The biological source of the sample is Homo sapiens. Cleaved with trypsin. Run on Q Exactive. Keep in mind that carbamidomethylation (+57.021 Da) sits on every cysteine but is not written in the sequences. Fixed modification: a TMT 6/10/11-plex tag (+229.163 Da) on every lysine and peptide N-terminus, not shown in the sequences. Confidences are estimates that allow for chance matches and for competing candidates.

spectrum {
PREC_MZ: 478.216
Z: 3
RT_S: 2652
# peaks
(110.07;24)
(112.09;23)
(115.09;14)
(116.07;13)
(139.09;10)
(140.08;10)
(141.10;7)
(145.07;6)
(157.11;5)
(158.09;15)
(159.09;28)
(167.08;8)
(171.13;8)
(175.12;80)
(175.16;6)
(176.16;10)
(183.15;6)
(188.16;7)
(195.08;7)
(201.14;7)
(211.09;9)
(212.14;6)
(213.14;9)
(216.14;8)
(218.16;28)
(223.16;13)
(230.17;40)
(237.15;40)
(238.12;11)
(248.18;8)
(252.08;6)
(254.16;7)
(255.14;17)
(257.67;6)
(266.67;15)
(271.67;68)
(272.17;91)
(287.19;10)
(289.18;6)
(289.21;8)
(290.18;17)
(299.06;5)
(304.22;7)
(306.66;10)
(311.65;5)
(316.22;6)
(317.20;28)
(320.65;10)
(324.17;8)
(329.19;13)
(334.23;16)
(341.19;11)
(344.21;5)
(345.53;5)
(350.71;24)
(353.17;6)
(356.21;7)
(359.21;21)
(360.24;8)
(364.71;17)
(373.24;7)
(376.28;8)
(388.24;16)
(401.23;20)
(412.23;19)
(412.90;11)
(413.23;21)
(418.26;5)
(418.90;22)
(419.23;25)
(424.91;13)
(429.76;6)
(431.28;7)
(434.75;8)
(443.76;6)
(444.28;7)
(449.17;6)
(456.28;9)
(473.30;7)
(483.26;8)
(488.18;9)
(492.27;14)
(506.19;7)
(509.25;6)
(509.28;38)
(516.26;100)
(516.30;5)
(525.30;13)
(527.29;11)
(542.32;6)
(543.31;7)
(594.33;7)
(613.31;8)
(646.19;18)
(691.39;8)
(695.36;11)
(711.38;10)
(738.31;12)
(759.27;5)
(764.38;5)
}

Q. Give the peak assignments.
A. 112.09 imm. R-NH3, 157.11 y1-H2O, 158.09 y1-NH3, 159.09 imm. W, 175.12 y1, 211.09 y3-H2O 2+, 230.17 whole tag, 237.15 b2 2+, 254.16 y2-H2O, 255.14 y2-NH3, 271.67 b3-H3PO4 2+, 272.17 y2, 289.21 a1, 311.65 b3-H2O 2+, 317.20 b1, 320.65 b3 2+, 341.19 y3-H3PO4, 364.71 b4-H3PO4 2+, 412.23 y4-H3PO4, 413.23 b5-H3PO4 2+, 456.28 b2-NH3, 473.30 b2, 509.28 y5-H3PO4, 542.32 b3-H3PO4, 695.36 y6-H3PO4

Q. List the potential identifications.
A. SRS(ph)WPAS(ph)PR
Certainty: 0.99

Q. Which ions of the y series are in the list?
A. y1 and y2.

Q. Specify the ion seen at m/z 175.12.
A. mz=175.12; ion=y1; description=the last residue (R), charge 1+